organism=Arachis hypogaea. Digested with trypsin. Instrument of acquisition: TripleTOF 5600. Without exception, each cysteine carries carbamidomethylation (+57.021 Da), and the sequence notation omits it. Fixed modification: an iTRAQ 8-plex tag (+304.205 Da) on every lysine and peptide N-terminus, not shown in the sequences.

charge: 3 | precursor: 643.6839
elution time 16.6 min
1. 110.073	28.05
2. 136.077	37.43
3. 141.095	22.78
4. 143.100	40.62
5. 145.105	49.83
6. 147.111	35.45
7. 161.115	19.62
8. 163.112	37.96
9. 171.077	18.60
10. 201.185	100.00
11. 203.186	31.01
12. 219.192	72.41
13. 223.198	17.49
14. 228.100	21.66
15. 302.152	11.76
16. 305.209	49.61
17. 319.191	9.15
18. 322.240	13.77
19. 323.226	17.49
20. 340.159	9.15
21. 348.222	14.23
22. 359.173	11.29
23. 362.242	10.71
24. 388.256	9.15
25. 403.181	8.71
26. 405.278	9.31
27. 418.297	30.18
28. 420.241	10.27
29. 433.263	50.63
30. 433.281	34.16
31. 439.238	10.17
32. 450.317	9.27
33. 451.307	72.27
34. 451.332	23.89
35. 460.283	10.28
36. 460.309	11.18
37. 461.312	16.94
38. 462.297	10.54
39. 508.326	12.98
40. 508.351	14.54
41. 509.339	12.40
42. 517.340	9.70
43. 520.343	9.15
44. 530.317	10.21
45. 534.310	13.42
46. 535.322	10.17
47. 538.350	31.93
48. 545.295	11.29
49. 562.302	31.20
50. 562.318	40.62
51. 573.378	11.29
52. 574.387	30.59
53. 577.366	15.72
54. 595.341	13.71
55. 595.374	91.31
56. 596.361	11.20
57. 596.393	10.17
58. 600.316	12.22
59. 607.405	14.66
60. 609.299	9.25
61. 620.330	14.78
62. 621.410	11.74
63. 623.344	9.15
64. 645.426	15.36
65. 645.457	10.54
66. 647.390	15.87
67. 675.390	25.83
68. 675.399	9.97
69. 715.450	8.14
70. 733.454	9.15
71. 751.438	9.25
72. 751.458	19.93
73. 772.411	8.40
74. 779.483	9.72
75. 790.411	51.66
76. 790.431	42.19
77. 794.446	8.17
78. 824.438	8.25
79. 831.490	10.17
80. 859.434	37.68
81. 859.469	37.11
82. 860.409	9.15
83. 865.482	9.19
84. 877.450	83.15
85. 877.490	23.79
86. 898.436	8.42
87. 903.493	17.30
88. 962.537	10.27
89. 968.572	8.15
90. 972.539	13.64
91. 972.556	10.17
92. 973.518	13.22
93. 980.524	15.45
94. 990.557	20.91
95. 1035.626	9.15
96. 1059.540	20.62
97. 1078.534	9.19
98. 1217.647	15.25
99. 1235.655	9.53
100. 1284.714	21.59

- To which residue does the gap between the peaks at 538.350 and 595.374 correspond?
  Between the peaks lies a gap of 57.024, matching glycine (G), for which the residue mass is 57.021.

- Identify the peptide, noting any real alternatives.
  QELDSLSTGVGSK (very high)

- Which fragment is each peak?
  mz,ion
538.350,y2
595.374,y3
751.458,y5
433.263,b1
562.318,b2
675.399,b3
790.431,b4
877.450,b5
990.557,b6
1235.655,b9
520.343,y2-H2O
577.366,y3-H2O
733.454,y5-H2O
675.390,y11-H2O++
545.295,b2-NH3
772.411,b4-H2O
859.434,b5-H2O
972.539,b6-H2O
973.518,b6-NH3
1217.647,b9-H2O
405.278,a1
534.310,a2
647.390,a3
403.181,DSLS internal

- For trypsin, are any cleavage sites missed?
  No missed cleavages.

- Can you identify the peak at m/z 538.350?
  m/z 538.350 is y2: the last 2 residues (SK), charge 1+.